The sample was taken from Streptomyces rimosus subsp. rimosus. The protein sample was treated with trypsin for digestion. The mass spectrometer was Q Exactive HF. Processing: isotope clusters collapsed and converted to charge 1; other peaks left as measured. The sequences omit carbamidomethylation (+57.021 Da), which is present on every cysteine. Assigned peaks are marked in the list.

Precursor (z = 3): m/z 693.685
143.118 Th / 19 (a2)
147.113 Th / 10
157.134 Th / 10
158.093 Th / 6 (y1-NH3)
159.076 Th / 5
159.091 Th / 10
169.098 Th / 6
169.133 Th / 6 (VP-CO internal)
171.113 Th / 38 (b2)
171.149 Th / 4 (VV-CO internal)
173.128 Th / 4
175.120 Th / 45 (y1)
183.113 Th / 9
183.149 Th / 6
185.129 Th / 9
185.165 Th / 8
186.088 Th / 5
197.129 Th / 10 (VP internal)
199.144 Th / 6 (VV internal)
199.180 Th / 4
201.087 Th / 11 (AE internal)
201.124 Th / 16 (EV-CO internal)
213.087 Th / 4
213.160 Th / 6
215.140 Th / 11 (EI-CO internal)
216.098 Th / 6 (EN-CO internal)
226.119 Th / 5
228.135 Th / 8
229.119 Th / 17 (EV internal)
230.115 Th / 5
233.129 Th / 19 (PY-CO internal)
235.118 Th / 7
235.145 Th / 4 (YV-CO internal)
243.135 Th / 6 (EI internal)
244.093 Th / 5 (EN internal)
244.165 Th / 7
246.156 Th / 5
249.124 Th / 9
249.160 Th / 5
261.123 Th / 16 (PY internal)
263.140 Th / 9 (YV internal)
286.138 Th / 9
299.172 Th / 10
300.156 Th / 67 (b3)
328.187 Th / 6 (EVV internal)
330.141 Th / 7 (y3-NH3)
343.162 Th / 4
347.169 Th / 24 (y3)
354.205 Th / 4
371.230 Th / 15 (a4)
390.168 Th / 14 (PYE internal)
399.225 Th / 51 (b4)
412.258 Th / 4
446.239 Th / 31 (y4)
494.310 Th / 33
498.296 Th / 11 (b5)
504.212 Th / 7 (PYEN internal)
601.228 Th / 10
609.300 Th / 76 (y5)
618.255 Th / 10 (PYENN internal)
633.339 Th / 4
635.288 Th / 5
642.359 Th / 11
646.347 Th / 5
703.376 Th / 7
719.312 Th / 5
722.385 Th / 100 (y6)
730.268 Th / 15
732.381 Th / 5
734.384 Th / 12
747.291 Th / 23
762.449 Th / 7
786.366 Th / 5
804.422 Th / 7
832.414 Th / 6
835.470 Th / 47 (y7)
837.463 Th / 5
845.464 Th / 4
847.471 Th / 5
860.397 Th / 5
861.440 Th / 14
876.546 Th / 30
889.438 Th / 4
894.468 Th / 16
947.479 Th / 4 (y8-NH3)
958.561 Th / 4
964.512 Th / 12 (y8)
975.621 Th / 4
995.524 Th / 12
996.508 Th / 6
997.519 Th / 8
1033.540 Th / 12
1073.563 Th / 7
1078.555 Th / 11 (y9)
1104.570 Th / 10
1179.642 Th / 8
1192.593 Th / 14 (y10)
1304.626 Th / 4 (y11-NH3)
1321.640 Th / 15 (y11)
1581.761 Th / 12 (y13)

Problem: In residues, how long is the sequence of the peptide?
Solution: The peptide is 18 residues long.

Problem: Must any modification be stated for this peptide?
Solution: None.

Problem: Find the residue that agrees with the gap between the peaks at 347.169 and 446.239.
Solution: The match is valine (V): gap 99.070, residue mass 99.068.

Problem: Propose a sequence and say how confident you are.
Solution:
1) VAEVVPYENNEILYVGDR (99%)

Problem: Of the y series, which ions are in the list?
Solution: y1, y3, y4, y5, y6, y7, y8, y9, y10, y11 and y13.

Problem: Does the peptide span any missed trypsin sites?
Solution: There are none.

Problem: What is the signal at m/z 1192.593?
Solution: Assignment for m/z 1192.593: y10, i.e. the last 10 residues (NNEILYVGDR), charge 1+.